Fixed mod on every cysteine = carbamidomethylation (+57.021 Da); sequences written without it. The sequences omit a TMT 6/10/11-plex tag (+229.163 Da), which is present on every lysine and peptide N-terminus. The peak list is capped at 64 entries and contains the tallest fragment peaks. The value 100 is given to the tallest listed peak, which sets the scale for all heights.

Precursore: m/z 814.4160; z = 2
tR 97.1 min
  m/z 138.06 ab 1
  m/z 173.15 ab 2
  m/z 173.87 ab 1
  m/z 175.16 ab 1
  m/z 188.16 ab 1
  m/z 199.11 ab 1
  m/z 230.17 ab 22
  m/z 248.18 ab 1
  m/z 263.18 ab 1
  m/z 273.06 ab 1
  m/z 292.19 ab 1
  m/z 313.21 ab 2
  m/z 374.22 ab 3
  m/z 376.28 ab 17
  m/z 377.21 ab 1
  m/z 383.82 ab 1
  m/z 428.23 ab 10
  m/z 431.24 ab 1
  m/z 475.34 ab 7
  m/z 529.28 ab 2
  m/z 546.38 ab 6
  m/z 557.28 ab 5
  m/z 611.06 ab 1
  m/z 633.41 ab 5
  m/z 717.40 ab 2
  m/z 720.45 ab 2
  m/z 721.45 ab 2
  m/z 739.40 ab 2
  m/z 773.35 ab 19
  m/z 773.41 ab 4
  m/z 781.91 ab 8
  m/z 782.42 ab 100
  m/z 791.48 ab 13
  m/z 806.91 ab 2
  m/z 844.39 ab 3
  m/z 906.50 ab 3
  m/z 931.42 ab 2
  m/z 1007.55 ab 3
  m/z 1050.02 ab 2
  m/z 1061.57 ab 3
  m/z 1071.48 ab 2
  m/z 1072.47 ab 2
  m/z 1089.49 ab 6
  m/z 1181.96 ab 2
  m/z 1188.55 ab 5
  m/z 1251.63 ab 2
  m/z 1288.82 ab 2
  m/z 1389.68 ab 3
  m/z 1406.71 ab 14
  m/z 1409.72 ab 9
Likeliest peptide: M[Oxidation]DETDASSAVK
Certainty: very strong
Alternative assignments: none
Modifications: oxidation on M1 | Molecular formula: C61[13C]8H116N14[15N]2O26S | Error: -0.1 ppm | Intensity explained: 74% | Backbone bonds with an ion: 9 of 10 | Source protein: TAR DNA-binding protein 43 (TARDBP, Q13148) | Organism: Homo sapiens | Observed mass: 1626.817 Da | Order taken from the database: D2-E3
What each peak is: whole tag at 230.17 | y1 at 376.28 | b1 at 377.21 | b2-CH4SO at 428.23 | y2 at 475.34 | y3 at 546.38 | b3-CH4SO at 557.28 | y4 at 633.41 | y5 at 720.45 | b5-CH4SO at 773.35 | precursor-CH4SO^2 at 782.42 | y6 at 791.48 | b6-CH4SO at 844.39 | y7 at 906.50 | b7-CH4SO at 931.42 | y8 at 1007.55 | b9-CH4SO at 1089.49 | b10-CH4SO at 1188.55 | y10 at 1251.63

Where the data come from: Sample: Homo sapiens. Experimental condition: material: lung tissue; clinical group: never-smoker lung adenocarcinoma without EGFR or ALK alteration; extract: tryptic peptides, high-pH reversed-phase fraction, global proteome; fraction: 20. Protease used: trypsin. Note that the data were acquired on Q Exactive with HCD fragmentation.